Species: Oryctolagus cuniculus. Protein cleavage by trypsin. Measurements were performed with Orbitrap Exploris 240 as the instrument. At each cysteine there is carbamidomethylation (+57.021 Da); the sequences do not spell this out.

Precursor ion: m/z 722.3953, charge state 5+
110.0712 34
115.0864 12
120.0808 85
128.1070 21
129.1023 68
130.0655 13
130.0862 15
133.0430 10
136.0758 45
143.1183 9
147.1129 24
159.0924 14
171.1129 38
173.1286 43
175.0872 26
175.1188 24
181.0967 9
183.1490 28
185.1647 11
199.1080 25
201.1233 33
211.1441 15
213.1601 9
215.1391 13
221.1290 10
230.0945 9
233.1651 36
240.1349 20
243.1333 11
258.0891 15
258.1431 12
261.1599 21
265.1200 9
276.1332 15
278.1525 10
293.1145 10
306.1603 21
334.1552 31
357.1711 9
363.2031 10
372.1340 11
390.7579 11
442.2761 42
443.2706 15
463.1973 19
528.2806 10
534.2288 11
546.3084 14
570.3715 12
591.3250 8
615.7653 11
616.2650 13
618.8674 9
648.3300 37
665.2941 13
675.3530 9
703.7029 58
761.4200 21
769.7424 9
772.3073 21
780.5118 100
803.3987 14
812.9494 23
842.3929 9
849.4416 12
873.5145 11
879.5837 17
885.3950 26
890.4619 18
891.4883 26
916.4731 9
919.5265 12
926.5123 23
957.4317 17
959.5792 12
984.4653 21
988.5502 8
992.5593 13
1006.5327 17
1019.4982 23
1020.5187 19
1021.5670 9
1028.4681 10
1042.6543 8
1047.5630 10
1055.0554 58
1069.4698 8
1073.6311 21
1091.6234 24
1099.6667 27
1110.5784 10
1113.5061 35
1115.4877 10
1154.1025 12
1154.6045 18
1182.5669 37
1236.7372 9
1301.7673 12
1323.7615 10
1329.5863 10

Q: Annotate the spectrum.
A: 175.1188 -> y1 +R, 442.2761 -> y4 +PGL, 570.3715 -> y5 +K, 780.5118 -> y7 +PI, 390.7579 -> y7²⁺, 879.5837 -> y8 +V, 1042.6543 -> y9 +Y, 1099.6667 -> y10 +G, 1236.7372 -> y11 +H, 618.8674 -> y11²⁺, 1323.7615 -> y12 +S, 812.9494 -> y15²⁺ +SDV, 926.5123 -> y17²⁺ +NL, 1006.5327 -> y18²⁺ +C, 1055.0554 -> y19²⁺ +P, 703.7029 -> y19³⁺, 1154.1025 -> y21²⁺ +PT, 769.7424 -> y21³⁺, 201.1233 -> b2 +VT, 258.1431 -> b3 +G, 919.5265 -> b9, 1091.6234 -> b11 +TA, 546.3084 -> b11²⁺, 1301.7673 -> b13 +PL, 240.1349 -> b3-H2O, 1073.6311 -> b11-H2O, 173.1286 -> a2, 372.1340 -> internal PCN, 110.0712 -> imm(H), 133.0430 -> imm(C(cam)), 136.0758 -> imm(Y), 1154.6045 -> y21²⁺ iso1

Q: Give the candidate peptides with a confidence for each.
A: VTGVQLLHATAPLPTPCNLSDVSHGYVPIKPGLR [firm]
Likely interfering peptide: FLYEELGLDSTR (2+), giving 261.1599 -> b2, 363.2031 -> y3, 648.3300 -> y6, 761.4200 -> y7, 890.4619 -> y8, 1019.4982 -> y9, 1182.5669 -> y10